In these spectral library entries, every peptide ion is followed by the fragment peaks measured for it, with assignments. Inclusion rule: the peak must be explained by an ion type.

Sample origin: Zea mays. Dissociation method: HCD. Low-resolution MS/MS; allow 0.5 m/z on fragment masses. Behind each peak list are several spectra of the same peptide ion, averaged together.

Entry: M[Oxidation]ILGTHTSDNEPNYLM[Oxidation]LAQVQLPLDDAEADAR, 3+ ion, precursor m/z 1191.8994
233.03 10 a2
243.03 16 b2-H2O
246.15 31 y2
261.06 19 b2
361.04 9 y3
374.05 11 b3 or y7^2
432.10 11 y4
632.27 11 y6
747.26 25 y7
795.44 22 b14^2
862.28 10 y8
925.43 35 b16^2
982.07 16 b17^2
1072.42 100 y10
1073.50 55 y10 13C
1131.33 19 b20^2 or y20^2
1185.53 40 y11
1186.49 9 y11 13C
1215.55 27 b11
1216.61 13 b11 13C
1296.54 16 y12-NH3
1313.62 16 y12
1314.47 13 y12 13C
Probability: 0.99

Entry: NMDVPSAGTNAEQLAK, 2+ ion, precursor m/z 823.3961
130.12 5 y1-NH3
147.18 8 y1
218.22 15 y2
229.11 20 b2-NH3
246.04 73 b2
343.26 8 b3-H2O
344.23 13 b3-NH3
361.12 68 b3
362.11 16 b3 13C
432.27 6 a4
459.29 6 y4
460.25 9 b4
588.53 5 y5
593.93 18 y12^2
659.51 6 y6
773.47 6 y7
874.49 6 y8
931.58 13 y9
932.68 8 y9 13C
969.48 6 b10-H2O
1002.63 10 y10
1003.67 5 y10 13C
1040.55 7 b11-H2O
1089.56 13 y11
1090.52 8 y11 13C
1168.64 11 y12-H2O
1186.71 100 y12
1187.67 63 y12 13C
1285.75 7 y13
1400.86 5 y14
Probability: 0.99

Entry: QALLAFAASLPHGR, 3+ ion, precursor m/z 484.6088
369.30 17 y3
448.30 5 y4-H2O
466.32 100 y4
479.35 17 b5-H2O
579.41 13 y5
626.44 16 b6-H2O
666.44 36 y6
667.45 9 y6 13C
737.49 36 y7
768.53 5 b8-H2O
808.53 30 y8
809.48 9 y8 13C
855.55 4 b9-H2O
955.57 7 y9
Probability: 0.99

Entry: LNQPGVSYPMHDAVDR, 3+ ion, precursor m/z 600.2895
135.97 33 immonium Y
175.19 33 y1
228.22 35 b2
460.34 27 y4
470.93 54 y8^2
482.26 13 y13^3 or a5
552.30 24 y9^2
575.34 26 y5
576.39 10 y5 13C
595.79 15 y10^2
674.12 26 y12^2
712.44 32 y6
713.58 11 y6 13C
722.61 75 y13^2
843.44 13 y7
940.51 100 y8
941.54 43 y8 13C
1103.59 17 y9
1190.65 23 y10
Probability: 0.99

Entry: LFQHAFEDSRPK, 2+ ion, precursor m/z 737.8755
147.11 20 y1
227.18 19 y2-NH3
233.25 32 a2
244.24 29 y2
389.39 21 b3
487.37 89 y4
498.41 24 a4
526.37 27 b4
544.06 58 y9^2
585.40 30 y5-NH3
597.44 33 b5
731.46 27 y6
878.60 100 y7
879.61 44 y7 13C
949.58 95 y8
950.54 57 y8 13C
988.58 30 b8
1086.61 43 y9
Probability: 0.99